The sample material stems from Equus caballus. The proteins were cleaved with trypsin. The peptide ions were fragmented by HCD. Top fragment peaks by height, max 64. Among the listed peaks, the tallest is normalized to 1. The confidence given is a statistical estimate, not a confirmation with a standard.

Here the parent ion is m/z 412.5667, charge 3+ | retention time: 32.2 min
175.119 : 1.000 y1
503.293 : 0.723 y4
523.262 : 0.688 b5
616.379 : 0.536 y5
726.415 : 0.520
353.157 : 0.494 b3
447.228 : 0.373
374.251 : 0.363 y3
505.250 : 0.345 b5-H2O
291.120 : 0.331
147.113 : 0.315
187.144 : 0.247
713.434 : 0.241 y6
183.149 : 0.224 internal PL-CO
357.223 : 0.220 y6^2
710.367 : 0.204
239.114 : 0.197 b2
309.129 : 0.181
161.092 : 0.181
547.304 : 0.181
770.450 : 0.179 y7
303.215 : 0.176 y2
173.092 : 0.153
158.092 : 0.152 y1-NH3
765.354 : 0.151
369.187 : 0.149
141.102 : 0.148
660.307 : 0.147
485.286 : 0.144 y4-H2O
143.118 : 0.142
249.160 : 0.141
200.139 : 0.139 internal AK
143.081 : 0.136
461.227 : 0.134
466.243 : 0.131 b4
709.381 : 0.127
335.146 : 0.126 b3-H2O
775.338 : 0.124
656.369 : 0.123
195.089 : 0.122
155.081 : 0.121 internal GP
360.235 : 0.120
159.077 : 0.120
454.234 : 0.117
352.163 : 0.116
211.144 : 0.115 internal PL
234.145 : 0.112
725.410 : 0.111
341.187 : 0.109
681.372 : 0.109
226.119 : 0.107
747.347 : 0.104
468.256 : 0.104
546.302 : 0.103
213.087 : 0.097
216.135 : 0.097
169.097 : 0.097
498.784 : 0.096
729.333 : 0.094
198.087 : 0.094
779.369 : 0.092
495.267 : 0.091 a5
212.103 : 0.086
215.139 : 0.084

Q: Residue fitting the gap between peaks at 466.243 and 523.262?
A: A residue mass of 57.021, that of glycine (G), matches the observed gap of 57.019.

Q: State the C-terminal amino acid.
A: Arginine, i.e. R.

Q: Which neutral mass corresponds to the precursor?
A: 1234.678 Da [(m/z − 1.00728) × 3].

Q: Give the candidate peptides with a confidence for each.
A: HTNLGPLEAKR
Probability correct: 99%